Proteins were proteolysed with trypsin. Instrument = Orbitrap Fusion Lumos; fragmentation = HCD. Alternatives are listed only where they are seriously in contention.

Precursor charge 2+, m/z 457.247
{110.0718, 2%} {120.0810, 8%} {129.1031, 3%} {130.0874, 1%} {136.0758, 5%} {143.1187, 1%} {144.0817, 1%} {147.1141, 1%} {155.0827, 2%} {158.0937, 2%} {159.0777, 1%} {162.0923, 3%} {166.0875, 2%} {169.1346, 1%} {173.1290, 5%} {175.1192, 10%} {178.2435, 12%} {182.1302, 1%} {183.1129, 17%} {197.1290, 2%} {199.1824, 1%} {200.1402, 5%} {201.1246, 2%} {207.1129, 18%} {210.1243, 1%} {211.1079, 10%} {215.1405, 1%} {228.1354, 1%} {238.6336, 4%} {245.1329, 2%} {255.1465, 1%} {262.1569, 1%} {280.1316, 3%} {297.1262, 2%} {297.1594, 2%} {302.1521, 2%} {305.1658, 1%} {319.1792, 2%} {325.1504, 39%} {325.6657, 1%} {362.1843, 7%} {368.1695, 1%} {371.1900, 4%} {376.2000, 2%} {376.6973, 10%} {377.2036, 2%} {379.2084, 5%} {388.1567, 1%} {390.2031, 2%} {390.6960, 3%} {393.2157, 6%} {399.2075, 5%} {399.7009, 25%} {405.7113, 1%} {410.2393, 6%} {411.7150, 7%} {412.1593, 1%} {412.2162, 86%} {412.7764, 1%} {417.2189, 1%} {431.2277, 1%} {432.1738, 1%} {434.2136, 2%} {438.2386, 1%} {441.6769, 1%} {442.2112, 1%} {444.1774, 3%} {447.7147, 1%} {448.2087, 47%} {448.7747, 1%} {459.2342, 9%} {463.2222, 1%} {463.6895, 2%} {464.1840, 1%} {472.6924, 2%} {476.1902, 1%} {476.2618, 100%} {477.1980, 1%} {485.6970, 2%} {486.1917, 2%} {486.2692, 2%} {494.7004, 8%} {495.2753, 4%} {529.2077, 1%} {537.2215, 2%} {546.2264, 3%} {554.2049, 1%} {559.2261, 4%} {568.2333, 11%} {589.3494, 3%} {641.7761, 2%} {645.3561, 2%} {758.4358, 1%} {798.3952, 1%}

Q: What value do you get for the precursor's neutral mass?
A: The value is 912.479 Da, the product of (m/z − 1.00728) and 2.

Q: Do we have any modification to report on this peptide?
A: Yes, cyclisation to pyroglutamate on the N-terminus.

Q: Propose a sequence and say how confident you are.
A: [Gln->pyro-Glu]-QVNIPGFR, probability 95%

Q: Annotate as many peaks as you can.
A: 120.08 is immonium F | 158.09 is y1-17 | 175.12 is y1 | 183.11 is a2 | 211.11 is b2 | 238.63 is y4(2+) | 297.16 is a3 | 302.15 is int. PGF | 325.15 is b3 | 362.18 is y3-17 | 379.21 is y3 | 393.22 is y7-17(2+) | 410.24 is a4 | 438.24 is b4 | 459.23 is y4-17 | 476.26 is y4 | 589.35 is y5

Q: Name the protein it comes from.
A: Trigger factor (tig, Q2RL32), residues 38 to 45; the same sequence is also encoded elsewhere (other genes: 1).